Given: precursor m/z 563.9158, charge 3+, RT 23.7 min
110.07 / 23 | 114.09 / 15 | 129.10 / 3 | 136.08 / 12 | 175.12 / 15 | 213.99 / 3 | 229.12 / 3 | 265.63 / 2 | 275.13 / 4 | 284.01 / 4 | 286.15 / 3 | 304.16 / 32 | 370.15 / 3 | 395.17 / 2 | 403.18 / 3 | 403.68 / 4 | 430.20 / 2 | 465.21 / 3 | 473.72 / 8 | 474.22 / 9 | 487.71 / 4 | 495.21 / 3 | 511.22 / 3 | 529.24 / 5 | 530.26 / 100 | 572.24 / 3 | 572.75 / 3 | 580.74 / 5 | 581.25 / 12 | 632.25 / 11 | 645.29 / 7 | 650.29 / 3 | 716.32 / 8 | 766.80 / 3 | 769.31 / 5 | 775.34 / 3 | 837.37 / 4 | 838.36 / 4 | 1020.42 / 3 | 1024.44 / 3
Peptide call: [Acetyl]-VSYHHGNHADPEER
Assignment confidence: secure, 99%
Close rivals: none in contention
Elemental formula: C71H100N24O25; Calculated mass: 1688.7291 Da; Precursor error: -2.1 ppm; Explained intensity: 77%; Bond coverage: 9 of 13; Species: Homo sapiens; Order not fixed by the main ion series: V1-S2, Y3-H4, G6-N7, P11-E12
Annotated peaks: immonium H (110.07), a1 (114.09), immonium Y (136.08), y1 (175.12), b2 (229.12), y4(2+) (265.63), HH internal (275.13), y2-H2O (286.15), y2 (304.16), b8(2+) (487.71), YHHG internal (495.21), b4 (529.24), y4 (530.26), b10-NH3(2+) (572.24), y10-NH3(2+) (572.75), b10(2+) (580.74), y10(2+) (581.25), y5 (645.29), y6 (716.32), b7 (837.37), y9 (1024.44)

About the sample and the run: Biological source: Homo sapiens. The sample was digested using trypsin. The spectra were recorded with HCD fragmentation.